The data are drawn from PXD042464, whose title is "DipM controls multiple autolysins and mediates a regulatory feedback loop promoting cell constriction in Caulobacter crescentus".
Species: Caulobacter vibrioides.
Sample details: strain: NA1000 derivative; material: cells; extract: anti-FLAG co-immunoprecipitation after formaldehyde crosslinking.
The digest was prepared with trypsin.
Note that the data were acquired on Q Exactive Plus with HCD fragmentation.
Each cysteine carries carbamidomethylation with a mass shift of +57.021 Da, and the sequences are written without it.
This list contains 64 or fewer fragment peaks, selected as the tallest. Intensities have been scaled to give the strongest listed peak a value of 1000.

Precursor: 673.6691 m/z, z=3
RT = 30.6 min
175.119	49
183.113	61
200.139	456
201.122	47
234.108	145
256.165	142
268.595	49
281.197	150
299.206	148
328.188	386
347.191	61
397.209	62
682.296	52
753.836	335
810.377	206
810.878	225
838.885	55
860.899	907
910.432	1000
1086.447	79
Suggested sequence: AKVTIYTRPFCPYCSR - 90%
Modifications: only the fixed ones
Chemical formula: C90H139N25O24S2
Calculated monoisotopic mass: 2017.9866 Da
Precursor error: -0.6 ppm
Share of listed intensity explained: 80%
Bond coverage: 7 of 15
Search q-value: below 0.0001
Peak labels:
y14^2: 910.432
y13^2: 860.899
b2: 200.139
y11^2: 753.836
y12^2 M+1: 810.878
y12^2: 810.377
b3-H2O: 281.197
b3: 299.206
y8: 1086.447
b2-NH3: 183.113
y5: 682.296
y1: 175.119
internal VT: 201.122